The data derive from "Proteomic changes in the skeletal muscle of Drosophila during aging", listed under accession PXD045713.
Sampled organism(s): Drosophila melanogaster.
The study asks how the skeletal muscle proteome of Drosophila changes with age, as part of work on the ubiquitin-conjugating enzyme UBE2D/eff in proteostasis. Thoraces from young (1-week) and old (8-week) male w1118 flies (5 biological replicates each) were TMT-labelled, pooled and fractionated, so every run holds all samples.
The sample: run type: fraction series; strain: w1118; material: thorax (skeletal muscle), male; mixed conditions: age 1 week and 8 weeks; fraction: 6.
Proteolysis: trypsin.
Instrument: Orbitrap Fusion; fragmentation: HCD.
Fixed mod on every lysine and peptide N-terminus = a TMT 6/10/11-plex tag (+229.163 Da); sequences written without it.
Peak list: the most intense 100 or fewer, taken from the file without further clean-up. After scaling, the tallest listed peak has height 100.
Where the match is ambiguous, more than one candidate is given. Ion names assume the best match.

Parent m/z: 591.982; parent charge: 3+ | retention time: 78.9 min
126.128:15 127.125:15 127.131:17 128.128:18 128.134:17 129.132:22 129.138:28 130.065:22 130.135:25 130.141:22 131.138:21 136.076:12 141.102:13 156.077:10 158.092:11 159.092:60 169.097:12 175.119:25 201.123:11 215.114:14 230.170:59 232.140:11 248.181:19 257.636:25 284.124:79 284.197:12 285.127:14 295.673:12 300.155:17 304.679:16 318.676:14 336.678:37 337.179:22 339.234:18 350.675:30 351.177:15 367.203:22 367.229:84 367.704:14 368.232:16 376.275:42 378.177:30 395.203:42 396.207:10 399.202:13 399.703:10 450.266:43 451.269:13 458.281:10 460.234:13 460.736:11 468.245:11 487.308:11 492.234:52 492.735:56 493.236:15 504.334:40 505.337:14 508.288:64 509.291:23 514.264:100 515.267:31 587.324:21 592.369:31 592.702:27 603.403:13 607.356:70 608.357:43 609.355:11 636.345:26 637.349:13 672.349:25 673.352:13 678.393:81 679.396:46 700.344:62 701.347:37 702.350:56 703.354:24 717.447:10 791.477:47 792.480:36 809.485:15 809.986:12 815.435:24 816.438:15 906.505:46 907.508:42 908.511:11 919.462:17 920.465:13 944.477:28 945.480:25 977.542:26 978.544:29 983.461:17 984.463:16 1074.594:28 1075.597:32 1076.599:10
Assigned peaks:
- y1, 175.119
- y2, 232.140
- y3, 395.203
- y4, 508.288
- y5, 607.356
- y6, 678.393
- y7, 791.477
- y8, 906.505
- y9, 977.542
- y10, 1074.594
- b1, 367.229
- b2, 514.264
- b2²⁺, 257.636
- b3, 700.344
- b3²⁺, 350.675
- b4²⁺, 399.202
- b6, 983.461
- b6²⁺, 492.234
- y1-NH3, 158.092
- y2-NH3, 215.114
- y3-NH3, 378.177
- b2-CH4SO, 450.266
- b3-CH4SO, 636.345
- b6-CH4SO, 919.462
- a1, 339.234
- a3, 672.349
- int. PA-CO, 141.102
- int. PA, 169.097
- int. PAD, 284.124
- int. LAV, 284.197
- int. ADL, 300.155
- int. PADLA, 468.245
- imm Y, 136.076
- imm W, 159.092
- tag ion, 230.170
- reporter, 126.128
- reporter, 127.125
- reporter, 127.131
- reporter, 128.128
- reporter, 128.134
- reporter, 129.132
- reporter, 129.138
- reporter, 130.135
- reporter, 130.141
- reporter, 131.138
- int. PAD+i, 285.127
- b3²⁺+i, 351.177
- b1+i, 368.232
- y3+i, 396.207
- b4²⁺+i, 399.703
- b2-CH4SO+i, 451.269
- b6²⁺+i, 492.735
- b6²⁺+2i, 493.236
- y4+i, 509.291
- b2+i, 515.267
- y5+i, 608.357
- y5+2i, 609.355
- b3-CH4SO+i, 637.349
- a3+i, 673.352
- y6+i, 679.396
- b3+i, 701.347
- y7+i, 792.480
- y8+i, 907.508
- y8+2i, 908.511
- b6-CH4SO+i, 920.465
- y9+i, 978.544
- b6+i, 984.463
- y10+i, 1075.597
- y10+2i, 1076.599
Proposed sequence: HM[+15.9949]WPADLAVIYGR
Match confidence: almost certain
Formula: C79[13C]4H125N20[15N]O20S | Calculated mass: 1772.9235 Da | Explained intensity: 76% | Backbone bonds with an ion: 12 of 12 | Residues whose order the peaks leave open: none